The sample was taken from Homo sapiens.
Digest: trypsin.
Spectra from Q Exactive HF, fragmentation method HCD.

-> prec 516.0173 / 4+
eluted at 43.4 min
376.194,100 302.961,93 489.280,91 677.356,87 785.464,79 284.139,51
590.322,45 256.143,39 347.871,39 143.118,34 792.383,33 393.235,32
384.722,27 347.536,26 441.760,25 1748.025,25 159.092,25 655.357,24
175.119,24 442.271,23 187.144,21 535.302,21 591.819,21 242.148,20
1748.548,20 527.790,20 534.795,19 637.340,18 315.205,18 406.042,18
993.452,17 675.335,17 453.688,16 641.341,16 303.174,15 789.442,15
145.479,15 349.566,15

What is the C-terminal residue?
That is arginine (R).

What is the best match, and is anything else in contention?
RKTGTLQPWNSDSTLNSR
Est. probability: 99%
Other candidates: none

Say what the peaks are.
| m/z | ion |
|---|---|
| 175.119 | y1 |
| 376.194 | y3 |
| 489.280 | y4 |
| 590.322 | y5 |
| 677.356 | y6 |
| 792.383 | y7 |
| 993.452 | y9 |
| 785.464 | b7 |
| 393.235 | b7(2+) |
| 441.760 | b8(2+) |
| 534.795 | b9(2+) |
| 591.819 | b10(2+) |
| 384.722 | b7-17(2+) |
| 242.148 | internal LQ |
| 256.143 | internal PW-28 |
| 284.139 | internal PW |
| 159.092 | Imm-W |
| 535.302 | b9(2+) iso1 |